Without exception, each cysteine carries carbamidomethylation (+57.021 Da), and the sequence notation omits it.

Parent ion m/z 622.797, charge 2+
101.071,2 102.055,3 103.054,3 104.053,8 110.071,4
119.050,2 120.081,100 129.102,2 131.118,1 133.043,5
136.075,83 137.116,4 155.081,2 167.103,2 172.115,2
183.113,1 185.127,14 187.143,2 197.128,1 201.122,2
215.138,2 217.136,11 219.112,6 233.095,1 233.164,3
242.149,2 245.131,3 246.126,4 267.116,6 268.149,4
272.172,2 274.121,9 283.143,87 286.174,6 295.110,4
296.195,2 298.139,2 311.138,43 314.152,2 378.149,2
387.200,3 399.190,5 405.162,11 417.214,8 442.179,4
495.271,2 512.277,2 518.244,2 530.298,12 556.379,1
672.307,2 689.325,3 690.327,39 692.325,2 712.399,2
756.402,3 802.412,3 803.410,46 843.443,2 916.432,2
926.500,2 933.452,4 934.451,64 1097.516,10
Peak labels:
- y1 +R[Label:13C(6)15N(4)], 185.127
- y2 +T, 286.174
- y3 +M, 417.214
- y4 +L, 530.298
- y5 +C, 690.327
- y6 +L, 803.410
- y7 +M, 934.451
- y8 +Y, 1097.516
- b2 +FY, 311.138
- b3 +M, 442.179
- a2, 283.143
- int. ML-CO, 217.136
- int. MT, 233.095
- int. ML, 245.131
- int. LC-CO, 246.126
- int. YM-CO, 267.116
- int. LC, 274.121
- int. YM, 295.110
- int. MLC, 405.162
- int. MLCL, 518.244
- imm M, 104.053
- imm F, 120.081
- imm C(cam), 133.043
- imm Y, 136.075
Sequence: FYMLCLMTR[Label:13C(6)15N(4)]
Confidence: very high, 99%
PTMs: a heavy SILAC label on R9 | Elemental formula: C49[13C]6H87N9[15N]4O13S3 | Theoretical neutral mass: 1243.5791 Da | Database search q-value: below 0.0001 | Precursor neutral mass: 1243.579 Da

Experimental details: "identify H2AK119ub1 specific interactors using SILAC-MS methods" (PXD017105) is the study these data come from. Taxon: Homo sapiens. Experimental condition: strain: HEK293T; material: nuclear extract pull-down; extract: mononucleosome pull-down, in-gel digest; bait: H2AK119ub1 mononucleosome and unmodified H2A mononucleosome mixed. The proteins underwent trypsin digestion. Instrument: Q Exactive, HCD.